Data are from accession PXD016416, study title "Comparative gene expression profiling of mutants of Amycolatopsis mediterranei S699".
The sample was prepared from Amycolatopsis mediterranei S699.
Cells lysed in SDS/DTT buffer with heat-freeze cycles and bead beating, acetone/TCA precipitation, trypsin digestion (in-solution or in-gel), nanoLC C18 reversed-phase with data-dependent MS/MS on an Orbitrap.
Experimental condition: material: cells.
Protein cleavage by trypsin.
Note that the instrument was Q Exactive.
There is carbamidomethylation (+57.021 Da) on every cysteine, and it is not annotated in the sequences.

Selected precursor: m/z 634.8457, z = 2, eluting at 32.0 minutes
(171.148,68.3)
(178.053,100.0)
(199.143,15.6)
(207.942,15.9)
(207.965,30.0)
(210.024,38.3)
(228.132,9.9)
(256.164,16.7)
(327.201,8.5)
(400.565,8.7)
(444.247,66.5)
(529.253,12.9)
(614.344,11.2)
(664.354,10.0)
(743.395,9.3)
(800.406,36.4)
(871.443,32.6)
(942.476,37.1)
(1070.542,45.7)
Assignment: VVGAAAGEGLPEAK (0.99)
Modifications: none
Formula: C55H93N15O19
Theoretical neutral mass: 1267.6772 Da
Explained intensity: 62%
Bonds covered: 8 of 13
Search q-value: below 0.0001
Protein: Sarcosine oxidase subunit alpha (RAM_38800, A0A9R0P4H2)
Protein positions: 340-353
Precursor neutral mass: 1267.677 Da
Peak assignments:
a2: 171.148
b2: 199.143
int(VGA): 228.132
b3: 256.164
b4: 327.201
y4: 444.247
y6: 614.344
y7: 743.395
y8: 800.406
y9: 871.443
y10: 942.476
y12: 1070.542